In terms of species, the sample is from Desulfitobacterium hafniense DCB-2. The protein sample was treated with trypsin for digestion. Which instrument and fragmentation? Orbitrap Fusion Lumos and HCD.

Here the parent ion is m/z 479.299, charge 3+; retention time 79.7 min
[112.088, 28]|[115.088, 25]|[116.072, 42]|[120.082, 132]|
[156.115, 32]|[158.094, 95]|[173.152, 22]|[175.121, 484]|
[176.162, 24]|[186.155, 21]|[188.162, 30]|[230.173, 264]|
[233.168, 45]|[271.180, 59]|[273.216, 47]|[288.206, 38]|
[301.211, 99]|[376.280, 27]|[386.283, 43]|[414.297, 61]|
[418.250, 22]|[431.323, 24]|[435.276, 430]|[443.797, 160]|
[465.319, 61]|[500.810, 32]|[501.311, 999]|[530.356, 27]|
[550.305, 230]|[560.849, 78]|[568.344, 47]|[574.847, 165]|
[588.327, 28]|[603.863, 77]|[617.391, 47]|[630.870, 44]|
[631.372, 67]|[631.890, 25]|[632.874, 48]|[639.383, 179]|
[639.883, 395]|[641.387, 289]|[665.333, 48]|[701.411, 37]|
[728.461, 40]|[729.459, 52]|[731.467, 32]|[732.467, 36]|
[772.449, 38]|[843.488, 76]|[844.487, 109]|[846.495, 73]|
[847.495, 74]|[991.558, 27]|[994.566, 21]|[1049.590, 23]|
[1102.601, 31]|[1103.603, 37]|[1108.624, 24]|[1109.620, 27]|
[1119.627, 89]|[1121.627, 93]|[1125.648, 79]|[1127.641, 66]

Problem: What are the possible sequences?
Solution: (+229.16)-ALK(+229.16)DDFLR
Confidence in the match: very high, 99%
Lower-ranked matches: -

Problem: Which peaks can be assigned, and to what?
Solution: 112.088 (Imm-R-NH3) | 120.082 (Imm-F) | 158.094 (y1-NH3) | 175.121 (y1) | 230.173 (intact tag) | 271.180 (y2-NH3) | 273.216 (a1) | 288.206 (y2) | 301.211 (b1) | 386.283 (b3²⁺) | 414.297 (b2) | 418.250 (y3-NH3) | 435.276 (y3) | 443.797 (b4²⁺) | 501.311 (b5²⁺) | 550.305 (y4) | 568.344 (y7²⁺) | 574.847 (b6²⁺) | 588.327 (internal K(+229.16)DD) | 665.333 (y5) | 701.411 (internal LK(+229.16)DD)

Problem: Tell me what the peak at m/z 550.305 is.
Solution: The peak at m/z 550.305 is the ion y4, which here means the last 4 residues (DFLR), charge 1+.

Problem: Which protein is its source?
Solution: Iron-sulfur cluster binding protein (Dhaf_3260, B8G1M6), residues 16 to 23.

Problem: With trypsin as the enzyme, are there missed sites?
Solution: missed=1; after K3.